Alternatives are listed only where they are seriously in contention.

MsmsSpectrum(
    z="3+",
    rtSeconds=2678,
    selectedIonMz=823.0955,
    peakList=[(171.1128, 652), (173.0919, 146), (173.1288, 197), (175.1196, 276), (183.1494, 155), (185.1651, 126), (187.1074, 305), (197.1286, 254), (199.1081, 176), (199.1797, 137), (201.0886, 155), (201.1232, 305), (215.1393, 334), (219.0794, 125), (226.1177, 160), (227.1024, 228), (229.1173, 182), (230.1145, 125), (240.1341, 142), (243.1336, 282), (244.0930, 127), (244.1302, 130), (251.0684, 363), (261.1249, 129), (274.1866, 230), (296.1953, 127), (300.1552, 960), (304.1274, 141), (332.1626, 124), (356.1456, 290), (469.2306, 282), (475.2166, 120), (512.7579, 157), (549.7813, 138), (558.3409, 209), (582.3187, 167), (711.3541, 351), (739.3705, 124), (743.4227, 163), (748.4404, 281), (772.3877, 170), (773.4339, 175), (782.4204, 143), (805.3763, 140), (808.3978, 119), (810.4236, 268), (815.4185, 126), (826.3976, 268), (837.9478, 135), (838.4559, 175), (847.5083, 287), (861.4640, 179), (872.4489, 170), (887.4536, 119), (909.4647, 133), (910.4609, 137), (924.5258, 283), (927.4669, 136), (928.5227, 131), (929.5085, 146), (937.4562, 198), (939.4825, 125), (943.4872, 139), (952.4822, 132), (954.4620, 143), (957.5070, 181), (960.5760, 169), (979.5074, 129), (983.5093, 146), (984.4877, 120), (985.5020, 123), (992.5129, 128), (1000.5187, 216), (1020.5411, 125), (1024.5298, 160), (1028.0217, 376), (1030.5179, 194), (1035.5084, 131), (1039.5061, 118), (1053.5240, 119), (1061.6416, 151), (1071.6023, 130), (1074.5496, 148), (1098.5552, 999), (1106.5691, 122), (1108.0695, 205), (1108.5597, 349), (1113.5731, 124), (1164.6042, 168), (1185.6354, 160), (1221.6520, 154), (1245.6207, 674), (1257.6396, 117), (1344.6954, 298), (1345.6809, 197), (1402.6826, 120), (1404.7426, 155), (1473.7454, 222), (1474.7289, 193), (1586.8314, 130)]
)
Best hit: VAEIPEELLEVFPEEGQPGTKR, almost certain
PTMs: none
Formula: C110H175N27O37
Theoretical neutral mass: 2466.2642 Da
Precursor error: +0.2 ppm
Share of listed intensity explained: 33%
Bonds covered: 13 of 21
Neutral mass: 2466.265 Da
Residues the ladder does not order: V1-A2, E6-L8, P13-E14, G16-Q17, P18-K21
Marked peaks:
ion	m/z
y1	175.12
y5	558.34
y7	743.42
y8	872.45
y10	1098.56
y10++	549.78
y11	1245.62
y12	1344.70
y13	1473.75
y14	1586.83
y17++	979.51
y18++	1028.02
b2	171.11
b3	300.16
y9-H2O	983.51
y9-NH3	984.49
internal-PEE	356.15
internal-EIPE	469.23
internal-PEELL	582.32
internal-PEELLE	711.35

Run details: Source organism: Pocillopora acuta. Conditions of this sample: material: whole larvae (pool of 10); time: planula larva. Protease for the digest: trypsin. Spectra were recorded on Q Exactive HF using HCD fragmentation.